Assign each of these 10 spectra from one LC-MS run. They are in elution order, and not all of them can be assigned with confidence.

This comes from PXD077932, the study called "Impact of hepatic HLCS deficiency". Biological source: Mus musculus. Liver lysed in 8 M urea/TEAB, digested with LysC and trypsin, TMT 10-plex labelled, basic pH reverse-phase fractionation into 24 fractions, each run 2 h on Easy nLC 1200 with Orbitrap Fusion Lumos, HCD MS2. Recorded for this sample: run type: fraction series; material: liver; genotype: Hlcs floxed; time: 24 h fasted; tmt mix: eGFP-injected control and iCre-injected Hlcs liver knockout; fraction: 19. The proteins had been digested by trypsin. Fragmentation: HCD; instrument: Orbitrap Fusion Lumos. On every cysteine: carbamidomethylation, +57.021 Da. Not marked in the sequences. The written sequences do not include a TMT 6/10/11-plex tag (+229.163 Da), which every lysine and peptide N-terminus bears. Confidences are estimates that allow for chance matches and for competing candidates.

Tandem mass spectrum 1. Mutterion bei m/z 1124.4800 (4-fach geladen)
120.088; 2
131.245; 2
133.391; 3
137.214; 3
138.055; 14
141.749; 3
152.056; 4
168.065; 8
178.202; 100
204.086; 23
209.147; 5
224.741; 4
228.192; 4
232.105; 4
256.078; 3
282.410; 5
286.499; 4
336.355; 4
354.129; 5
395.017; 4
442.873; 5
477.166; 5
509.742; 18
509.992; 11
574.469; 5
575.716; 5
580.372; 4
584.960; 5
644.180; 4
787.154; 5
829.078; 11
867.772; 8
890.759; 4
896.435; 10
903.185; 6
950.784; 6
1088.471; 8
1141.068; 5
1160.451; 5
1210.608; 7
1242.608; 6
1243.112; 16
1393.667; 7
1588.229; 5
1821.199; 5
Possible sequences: unassigned
Precursor neutral mass: 4493.891 Da

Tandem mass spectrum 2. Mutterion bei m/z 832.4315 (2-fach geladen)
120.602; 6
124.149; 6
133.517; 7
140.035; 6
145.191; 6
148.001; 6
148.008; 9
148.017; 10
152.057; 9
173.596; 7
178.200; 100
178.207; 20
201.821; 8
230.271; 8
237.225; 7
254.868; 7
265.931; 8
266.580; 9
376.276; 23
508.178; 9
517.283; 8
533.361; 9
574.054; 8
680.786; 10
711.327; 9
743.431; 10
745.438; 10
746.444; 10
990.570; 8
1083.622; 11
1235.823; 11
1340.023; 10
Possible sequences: unidentified
Precursor neutral mass: 1662.848 Da

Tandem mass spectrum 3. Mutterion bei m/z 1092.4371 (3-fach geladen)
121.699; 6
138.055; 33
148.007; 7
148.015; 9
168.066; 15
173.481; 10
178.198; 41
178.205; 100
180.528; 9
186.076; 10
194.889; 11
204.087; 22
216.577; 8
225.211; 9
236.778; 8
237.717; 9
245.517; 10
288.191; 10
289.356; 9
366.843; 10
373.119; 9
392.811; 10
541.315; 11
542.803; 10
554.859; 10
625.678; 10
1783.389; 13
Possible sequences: unknown
Precursor neutral mass: 3274.289 Da

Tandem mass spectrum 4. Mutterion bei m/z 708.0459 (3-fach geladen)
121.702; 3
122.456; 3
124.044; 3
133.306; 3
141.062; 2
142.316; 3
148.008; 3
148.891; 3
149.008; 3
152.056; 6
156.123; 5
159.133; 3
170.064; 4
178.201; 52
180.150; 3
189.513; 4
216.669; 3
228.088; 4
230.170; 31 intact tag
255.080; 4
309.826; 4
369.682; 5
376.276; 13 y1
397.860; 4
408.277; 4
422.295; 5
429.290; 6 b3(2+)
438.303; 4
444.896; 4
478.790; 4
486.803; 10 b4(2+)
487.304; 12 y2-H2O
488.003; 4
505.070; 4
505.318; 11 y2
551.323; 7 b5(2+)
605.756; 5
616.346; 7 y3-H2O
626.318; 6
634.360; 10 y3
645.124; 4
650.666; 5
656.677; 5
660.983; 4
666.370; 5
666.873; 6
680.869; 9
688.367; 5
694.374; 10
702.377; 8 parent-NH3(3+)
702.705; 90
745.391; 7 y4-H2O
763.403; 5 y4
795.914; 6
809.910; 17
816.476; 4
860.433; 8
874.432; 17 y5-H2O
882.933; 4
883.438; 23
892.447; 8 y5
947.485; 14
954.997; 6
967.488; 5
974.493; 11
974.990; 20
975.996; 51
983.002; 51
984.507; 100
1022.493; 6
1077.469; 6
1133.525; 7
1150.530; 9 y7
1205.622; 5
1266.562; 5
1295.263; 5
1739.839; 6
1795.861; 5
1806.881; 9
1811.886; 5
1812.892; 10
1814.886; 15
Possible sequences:
1) NKRDEEEEEEK, probability 99%
Monoisotopic mass: 2121.1158 Da
Bond coverage: 8 of 10
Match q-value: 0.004
Precursor neutral mass: 2121.116 Da

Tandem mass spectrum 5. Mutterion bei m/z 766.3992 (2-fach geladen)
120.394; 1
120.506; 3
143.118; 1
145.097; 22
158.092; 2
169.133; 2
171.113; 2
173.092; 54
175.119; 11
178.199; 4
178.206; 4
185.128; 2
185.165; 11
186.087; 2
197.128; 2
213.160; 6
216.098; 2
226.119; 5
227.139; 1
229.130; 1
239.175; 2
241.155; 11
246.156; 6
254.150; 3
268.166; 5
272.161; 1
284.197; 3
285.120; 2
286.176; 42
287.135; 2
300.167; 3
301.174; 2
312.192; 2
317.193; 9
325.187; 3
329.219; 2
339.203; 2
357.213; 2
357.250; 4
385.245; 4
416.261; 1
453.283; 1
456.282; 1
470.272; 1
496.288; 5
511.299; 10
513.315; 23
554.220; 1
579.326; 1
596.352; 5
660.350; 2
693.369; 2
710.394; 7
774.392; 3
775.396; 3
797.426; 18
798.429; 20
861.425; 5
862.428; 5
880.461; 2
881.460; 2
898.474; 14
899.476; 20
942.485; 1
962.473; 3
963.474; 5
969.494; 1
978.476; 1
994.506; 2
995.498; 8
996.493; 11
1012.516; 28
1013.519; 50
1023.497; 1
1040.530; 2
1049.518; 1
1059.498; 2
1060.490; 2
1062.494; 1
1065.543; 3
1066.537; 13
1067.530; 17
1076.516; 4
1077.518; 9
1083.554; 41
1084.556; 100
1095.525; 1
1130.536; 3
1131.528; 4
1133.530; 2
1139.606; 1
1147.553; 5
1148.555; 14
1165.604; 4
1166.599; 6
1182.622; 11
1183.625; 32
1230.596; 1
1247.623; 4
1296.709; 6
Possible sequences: unassigned
Precursor neutral mass: 1530.784 Da

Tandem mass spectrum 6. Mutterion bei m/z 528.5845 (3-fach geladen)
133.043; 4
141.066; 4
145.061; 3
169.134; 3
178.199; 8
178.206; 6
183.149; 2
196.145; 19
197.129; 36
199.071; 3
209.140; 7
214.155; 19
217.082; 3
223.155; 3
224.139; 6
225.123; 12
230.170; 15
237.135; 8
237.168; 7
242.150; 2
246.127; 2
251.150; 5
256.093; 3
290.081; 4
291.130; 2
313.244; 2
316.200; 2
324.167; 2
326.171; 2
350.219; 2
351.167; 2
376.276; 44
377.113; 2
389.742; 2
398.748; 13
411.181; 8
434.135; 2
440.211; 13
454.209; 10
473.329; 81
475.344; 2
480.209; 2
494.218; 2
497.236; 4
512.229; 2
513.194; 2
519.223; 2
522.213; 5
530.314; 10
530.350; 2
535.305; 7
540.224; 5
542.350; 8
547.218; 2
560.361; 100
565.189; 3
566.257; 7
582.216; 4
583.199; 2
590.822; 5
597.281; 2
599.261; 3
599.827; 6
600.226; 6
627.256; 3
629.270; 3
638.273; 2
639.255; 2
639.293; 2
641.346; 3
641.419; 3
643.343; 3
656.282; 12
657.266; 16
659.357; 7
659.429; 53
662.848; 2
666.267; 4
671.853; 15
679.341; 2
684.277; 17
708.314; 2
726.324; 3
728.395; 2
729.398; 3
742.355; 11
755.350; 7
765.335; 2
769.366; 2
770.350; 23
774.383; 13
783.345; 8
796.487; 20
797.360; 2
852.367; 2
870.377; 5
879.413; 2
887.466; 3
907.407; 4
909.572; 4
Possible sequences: no reliable match
Precursor neutral mass: 1582.732 Da

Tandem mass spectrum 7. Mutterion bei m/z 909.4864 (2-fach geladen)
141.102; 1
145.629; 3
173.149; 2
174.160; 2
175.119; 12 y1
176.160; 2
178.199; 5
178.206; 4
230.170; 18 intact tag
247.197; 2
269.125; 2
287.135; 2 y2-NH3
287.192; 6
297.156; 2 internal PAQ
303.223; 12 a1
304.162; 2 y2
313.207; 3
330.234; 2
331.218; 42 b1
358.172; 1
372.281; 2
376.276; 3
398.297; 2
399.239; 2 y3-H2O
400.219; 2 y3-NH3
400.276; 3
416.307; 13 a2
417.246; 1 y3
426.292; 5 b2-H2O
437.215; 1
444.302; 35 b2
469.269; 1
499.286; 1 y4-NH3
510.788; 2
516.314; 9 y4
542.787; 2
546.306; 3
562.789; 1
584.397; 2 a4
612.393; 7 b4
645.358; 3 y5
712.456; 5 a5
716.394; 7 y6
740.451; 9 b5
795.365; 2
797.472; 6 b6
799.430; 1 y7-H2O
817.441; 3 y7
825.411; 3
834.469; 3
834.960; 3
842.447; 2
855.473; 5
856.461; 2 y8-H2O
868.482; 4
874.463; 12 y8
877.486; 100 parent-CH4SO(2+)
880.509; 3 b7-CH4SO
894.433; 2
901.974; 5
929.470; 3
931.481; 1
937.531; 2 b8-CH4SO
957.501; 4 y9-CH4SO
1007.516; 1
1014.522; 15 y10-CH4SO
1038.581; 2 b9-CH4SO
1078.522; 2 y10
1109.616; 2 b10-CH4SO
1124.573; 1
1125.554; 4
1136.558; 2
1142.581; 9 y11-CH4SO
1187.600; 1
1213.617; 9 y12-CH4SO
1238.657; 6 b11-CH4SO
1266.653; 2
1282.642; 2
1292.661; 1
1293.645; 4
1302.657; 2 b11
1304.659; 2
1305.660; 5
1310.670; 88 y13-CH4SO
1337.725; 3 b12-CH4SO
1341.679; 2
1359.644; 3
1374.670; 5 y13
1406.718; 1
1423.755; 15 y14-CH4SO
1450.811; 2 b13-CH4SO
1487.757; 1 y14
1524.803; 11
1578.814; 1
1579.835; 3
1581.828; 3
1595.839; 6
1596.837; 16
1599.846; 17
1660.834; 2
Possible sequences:
1) TLPAQGM[Oxidation]GTAEVLER, probability 99%
Monoisotopic mass: 1816.9556 Da
Bond coverage: 13 of 14
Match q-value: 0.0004
Precursor neutral mass: 1816.958 Da

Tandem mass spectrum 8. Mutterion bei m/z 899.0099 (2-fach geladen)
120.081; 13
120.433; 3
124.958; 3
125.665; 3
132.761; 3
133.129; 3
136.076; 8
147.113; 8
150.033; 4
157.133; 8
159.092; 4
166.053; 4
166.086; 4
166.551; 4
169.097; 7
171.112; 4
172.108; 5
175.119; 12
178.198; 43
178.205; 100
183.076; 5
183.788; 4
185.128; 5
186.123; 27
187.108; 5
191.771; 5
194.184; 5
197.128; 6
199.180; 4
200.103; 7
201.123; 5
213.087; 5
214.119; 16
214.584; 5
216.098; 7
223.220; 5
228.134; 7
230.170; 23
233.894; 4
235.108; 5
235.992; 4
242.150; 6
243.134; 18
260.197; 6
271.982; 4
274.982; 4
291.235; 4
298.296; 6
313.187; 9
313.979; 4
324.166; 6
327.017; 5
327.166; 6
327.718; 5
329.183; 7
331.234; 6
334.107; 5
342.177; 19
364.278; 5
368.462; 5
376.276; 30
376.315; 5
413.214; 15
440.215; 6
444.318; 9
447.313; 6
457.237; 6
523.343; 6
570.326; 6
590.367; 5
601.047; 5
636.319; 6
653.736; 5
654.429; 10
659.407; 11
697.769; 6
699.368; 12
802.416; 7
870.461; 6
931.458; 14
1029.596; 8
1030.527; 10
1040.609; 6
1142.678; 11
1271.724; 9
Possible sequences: unassigned
Precursor neutral mass: 1796.005 Da

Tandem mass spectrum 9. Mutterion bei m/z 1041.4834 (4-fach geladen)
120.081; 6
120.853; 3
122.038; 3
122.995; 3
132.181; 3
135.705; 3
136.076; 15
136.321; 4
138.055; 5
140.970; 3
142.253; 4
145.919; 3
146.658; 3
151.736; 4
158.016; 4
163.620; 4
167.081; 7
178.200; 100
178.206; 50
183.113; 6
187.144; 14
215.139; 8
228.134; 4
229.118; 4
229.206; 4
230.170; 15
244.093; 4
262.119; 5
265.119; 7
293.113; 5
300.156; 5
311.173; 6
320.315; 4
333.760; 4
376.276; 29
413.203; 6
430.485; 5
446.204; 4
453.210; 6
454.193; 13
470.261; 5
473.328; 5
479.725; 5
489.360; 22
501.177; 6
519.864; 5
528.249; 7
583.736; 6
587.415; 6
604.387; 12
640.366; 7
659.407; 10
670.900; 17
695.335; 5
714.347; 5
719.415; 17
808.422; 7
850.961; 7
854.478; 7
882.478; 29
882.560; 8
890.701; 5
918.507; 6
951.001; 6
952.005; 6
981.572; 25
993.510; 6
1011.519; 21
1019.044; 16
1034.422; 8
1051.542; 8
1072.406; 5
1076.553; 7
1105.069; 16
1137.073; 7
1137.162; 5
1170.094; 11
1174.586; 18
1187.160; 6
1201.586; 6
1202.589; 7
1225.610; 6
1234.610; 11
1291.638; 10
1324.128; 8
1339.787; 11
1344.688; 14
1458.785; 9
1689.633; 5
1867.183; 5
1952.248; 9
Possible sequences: none found
Precursor neutral mass: 4161.904 Da

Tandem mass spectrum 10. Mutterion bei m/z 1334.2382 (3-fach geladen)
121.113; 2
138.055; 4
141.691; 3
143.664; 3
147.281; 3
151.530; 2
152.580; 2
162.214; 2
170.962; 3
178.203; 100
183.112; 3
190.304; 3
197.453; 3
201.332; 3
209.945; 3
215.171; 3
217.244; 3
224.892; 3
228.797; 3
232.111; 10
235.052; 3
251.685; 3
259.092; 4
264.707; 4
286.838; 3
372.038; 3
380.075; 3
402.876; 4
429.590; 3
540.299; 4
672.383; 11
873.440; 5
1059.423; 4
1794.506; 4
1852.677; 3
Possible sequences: unidentified
Precursor neutral mass: 3999.693 Da